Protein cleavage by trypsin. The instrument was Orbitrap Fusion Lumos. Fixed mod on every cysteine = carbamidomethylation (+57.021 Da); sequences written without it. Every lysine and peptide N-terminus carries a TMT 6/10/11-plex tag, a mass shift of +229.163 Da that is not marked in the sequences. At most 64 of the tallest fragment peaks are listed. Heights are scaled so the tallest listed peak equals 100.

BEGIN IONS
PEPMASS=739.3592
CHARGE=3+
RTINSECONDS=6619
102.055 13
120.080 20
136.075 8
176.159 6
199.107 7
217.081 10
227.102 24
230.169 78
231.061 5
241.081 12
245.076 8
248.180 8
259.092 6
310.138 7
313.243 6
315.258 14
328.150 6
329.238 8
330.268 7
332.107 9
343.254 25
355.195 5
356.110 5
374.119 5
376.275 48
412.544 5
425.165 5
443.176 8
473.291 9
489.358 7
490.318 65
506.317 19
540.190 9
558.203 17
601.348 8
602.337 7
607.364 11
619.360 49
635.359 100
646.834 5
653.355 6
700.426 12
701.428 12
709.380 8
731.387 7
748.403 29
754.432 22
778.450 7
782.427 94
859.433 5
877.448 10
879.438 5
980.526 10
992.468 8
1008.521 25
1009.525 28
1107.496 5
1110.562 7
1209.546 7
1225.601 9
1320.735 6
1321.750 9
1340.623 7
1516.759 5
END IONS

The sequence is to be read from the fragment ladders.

Neutral mass 2215.056 Da (precursor m/z 739.3592, 3+).

y-ion series, C-terminus onward, starting at 19.018 (water plus a proton):
y1 376.275: +357.257 = K(+229.16)
y2 490.318: +114.043 = N
y3 619.360: +129.042 = E
y4 748.403: +129.043 = E
y5 877.448: +129.045 = E
y6 992.468: +115.020 = D
y7 1107.496: +115.028 = D
Beyond the last y ion, up to the whole peptide (MH+): 1108.57 = an open gap

Reading the b ions from the N-terminus, with a proton (1.007) as the start:
b1 343.254: +342.247 = L/I with the terminal +229.16
b2 506.317: +163.063 = Y
b3 635.359: +129.042 = E
b4 782.427: +147.068 = F
b6 1008.521: +226.094 = a gap (could be E + P, in either order)

From b 1008.521, y 1107.496 and the neutral mass: 101.05 = T

What the steps support is LYEF[226.094 Da]TDDEEENK; they leave the rest open. Mass does not tell L from I, so L stands for either.

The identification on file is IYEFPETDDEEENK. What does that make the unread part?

226.094: PE, 226.095 by calculation
Its calculated mass is 2215.057 Da, and the precursor gives 2215.056.

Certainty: 99%
Annotation:
* 376.275 = y1
* 490.318 = y2
* 619.360 = y3
* 748.403 = y4
* 877.448 = y5
* 992.468 = y6
* 1107.496 = y7
* 343.254 = b1
* 506.317 = b2
* 635.359 = b3
* 782.427 = b4
* 1008.521 = b6
* 473.291 = y2-NH3
* 601.348 = y3-H2O
* 602.337 = y3-NH3
* 859.433 = y5-H2O
* 315.258 = a1
* 607.364 = a3
* 754.432 = a4
* 980.526 = a6
* 199.107 = PE-CO internal
* 217.081 = TD internal
* 227.102 = PE internal
* 231.061 = DD internal
* 241.081 = EE-H2O internal
* 245.076 = DE internal
* 259.092 = EE internal
* 310.138 = PET-H2O internal
* 328.150 = PET internal
* 332.107 = TDD internal
* 356.110 = DEE-H2O internal
* 374.119 = DEE internal
* 443.176 = PETD internal
* 558.203 = PETDD internal
* 102.055 = immonium E
* 120.080 = immonium F
* 136.075 = immonium Y
* 230.169 = tag ion
* 1009.525 = b6 isotope